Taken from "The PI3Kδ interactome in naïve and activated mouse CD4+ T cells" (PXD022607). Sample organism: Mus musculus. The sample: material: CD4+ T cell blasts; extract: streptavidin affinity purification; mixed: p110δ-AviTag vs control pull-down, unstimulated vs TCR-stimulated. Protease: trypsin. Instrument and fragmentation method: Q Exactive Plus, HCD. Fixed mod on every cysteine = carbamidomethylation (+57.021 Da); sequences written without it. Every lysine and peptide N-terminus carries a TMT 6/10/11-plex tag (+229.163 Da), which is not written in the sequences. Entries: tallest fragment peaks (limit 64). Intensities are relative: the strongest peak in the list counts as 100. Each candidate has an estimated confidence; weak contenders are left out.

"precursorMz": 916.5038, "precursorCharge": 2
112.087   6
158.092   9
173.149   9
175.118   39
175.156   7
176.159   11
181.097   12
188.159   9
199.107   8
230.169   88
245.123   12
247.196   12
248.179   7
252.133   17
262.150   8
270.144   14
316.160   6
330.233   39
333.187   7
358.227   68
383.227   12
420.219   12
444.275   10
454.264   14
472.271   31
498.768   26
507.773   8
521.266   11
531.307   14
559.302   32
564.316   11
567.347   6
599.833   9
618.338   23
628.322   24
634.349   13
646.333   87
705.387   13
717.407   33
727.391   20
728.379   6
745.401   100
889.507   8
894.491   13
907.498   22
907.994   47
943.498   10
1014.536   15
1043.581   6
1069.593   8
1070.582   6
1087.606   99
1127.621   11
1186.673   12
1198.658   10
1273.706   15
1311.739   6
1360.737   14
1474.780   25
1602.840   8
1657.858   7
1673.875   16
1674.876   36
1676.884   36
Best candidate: QNSSVPTALALTSASR (prob. 0.99)
Mods: only the fixed ones
Elemental formula: C74[13C]4H135N22[15N]O27
Calculated mass: 1831.0002 Da
Precursor mass error: -3.9 ppm
Explained intensity: 83%
Backbone bonds with an ion: 14 of 15
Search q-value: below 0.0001
From protein: Centrosomal protein of 170 kDa (Cep170, Q6A065)
Location: 850-865
Stretches of unproven order: P6-T7
Peak annotations:
112.087   6 <immonium R-NH3>
158.092   9 <y1-NH3>
173.149   9 <none>
175.118   39 <y1>
175.156   7 <none>
176.159   11 <none>
181.097   12 <int PT-H2O>
188.159   9 <none>
199.107   8 <int PT>
230.169   88 <intact tag>
245.123   12 <y2-NH3>
247.196   12 <none>
248.179   7 <none>
252.133   17 <int PTA-H2O>
262.150   8 <y2>
270.144   14 <int PTA>
316.160   6 <y3-NH3>
330.233   39 <a1>
333.187   7 <y3>
358.227   68 <b1>
383.227   12 <int PTAL>
420.219   12 <y4>
444.275   10 <a2>
454.264   14 <b2-H2O>
472.271   31 <b2>
498.768   26 <none>
507.773   8 <none>
521.266   11 <y5>
531.307   14 <a3>
559.302   32 <b3>
564.316   11 <none>
567.347   6 <int PTALAL>
599.833   9 <none>
618.338   23 <a4>
628.322   24 <b4-H2O>
634.349   13 <y6>
646.333   87 <b4>
705.387   13 <y7>
717.407   33 <a5>
727.391   20 <b5-H2O>
728.379   6 <b5-NH3>
745.401   100 <b5>
889.507   8 <y9>
894.491   13 <none>
907.498   22 <precursor-H2O 2+>
907.994   47 <precursor-NH3 2+>
943.498   10 <b7>
1014.536   15 <b8>
1043.581   6 <none>
1069.593   8 <y11-H2O>
1070.582   6 <y11-NH3>
1087.606   99 <y11>
1127.621   11 <b9>
1186.673   12 <y12>
1198.658   10 <b10>
1273.706   15 <y13>
1311.739   6 <b11>
1360.737   14 <y14>
1474.780   25 <y15>
1602.840   8 <none>
1657.858   7 <none>
1673.875   16 <none>
1674.876   36 <none>
1676.884   36 <none>